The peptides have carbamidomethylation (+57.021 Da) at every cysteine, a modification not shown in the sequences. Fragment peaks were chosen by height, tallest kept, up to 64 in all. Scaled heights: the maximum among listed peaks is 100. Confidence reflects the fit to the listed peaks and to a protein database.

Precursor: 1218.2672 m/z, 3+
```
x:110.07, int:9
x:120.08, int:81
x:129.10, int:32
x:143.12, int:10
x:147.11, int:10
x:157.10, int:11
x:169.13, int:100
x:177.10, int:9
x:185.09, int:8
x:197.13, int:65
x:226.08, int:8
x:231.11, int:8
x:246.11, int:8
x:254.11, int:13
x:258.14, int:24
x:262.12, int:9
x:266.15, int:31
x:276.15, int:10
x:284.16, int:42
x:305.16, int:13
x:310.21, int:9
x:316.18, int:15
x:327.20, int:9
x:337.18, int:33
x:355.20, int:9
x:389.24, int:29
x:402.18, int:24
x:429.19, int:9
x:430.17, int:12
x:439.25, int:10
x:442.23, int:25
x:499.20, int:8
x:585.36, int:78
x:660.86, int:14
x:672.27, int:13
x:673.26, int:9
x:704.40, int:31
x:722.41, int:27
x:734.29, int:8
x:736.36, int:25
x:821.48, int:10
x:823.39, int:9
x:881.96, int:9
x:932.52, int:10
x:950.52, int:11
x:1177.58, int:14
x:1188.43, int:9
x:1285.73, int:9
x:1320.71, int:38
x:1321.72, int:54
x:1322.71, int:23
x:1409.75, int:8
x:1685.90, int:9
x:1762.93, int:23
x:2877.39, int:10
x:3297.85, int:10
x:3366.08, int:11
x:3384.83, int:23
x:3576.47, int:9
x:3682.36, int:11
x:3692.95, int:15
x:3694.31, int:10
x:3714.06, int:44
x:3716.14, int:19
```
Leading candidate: GAGFNQNN(deam)GAGSENFGLGVVPVSASPSSVEVHPVLEK [0.25]; else GAGFNQN(deam)NGAGSENFGLGVVPVSASPSSVEVHPVLEK [0.15]; else GAGFNQNNGAGSEN(deam)FGLGVVPVSASPSSVEVHPVLEK [0.10]; else GAGFNQ(deam)NNGAGSENFGLGVVPVSASPSSVEVHPVLEK [0.05]
The peaks do not settle the modification site.
Precursor neutral mass: 3651.780 Da
Peak assignments for the leading candidate: immonium F (120.08), y5 (585.36), int. PVS (284.16), y12 (1320.71), y1-18 (129.10), int. PVS-18 (266.15), y6-18 (704.40), y3 (389.24), y6 (722.41), int. PVSAS (442.23), y2-18 (258.14), y12^2 (660.86), b7-17 (672.27), b5-17 (430.17), y8 (950.52), int. PVLE (439.25), y2 (276.15), y7 (821.48), y1 (147.11), y8-18 (932.52), immonium H (110.07), int. GLGV (327.20), int. PVSA (355.20), b5-18 (429.19), int. PVL (310.21), int. SAS (246.11)

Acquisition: The sample material stems from Homo sapiens. Recorded for this sample: strain: HUVEC (primary human umbilical vein endothelial cells); material: endothelial cells; treatment: interleukin 1-beta; extract: nuclear protein fraction; method: label-free DDA, Q Exactive. The peptides come from proteins digested with trypsin. Peptides were fragmented with HCD.